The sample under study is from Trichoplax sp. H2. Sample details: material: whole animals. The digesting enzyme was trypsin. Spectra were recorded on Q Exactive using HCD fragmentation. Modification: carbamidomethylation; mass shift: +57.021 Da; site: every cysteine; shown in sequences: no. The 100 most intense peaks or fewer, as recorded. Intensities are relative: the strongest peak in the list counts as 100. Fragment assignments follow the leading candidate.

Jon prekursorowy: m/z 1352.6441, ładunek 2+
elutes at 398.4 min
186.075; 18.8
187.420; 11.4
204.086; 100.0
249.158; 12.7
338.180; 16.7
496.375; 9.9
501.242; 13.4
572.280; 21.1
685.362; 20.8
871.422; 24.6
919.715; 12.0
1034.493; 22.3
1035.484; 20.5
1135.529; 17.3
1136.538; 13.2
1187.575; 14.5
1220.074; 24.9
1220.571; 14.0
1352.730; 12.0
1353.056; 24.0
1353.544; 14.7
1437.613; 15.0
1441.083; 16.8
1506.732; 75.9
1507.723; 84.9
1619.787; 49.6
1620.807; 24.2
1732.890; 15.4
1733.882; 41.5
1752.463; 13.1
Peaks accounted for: 338.180 -> y2 | 501.242 -> y3 | 572.280 -> y4 | 685.362 -> y5 | 871.422 -> y7 | 1034.493 -> y8 | 1135.529 -> y9 | 1506.732 -> y13 | 1619.787 -> y14 | 1732.890 -> y15 | 249.158 -> a2 | 1136.538 -> y9 iso1 | 1507.723 -> y13 iso1
Best candidate: LYESSGGDYLLGNSLTYADLAYYR (confidence 0.90)
Modifications: none | Calculated mass: 2703.2704 Da | Precursor error: +1.2 ppm | Share of listed intensity explained: 50% | Bonds covered: 10 of 23 | Measured neutral mass: 2703.274 Da | Residues whose order the peaks leave open: L1-Y9, G12-L15, A18-D19, Y23-R24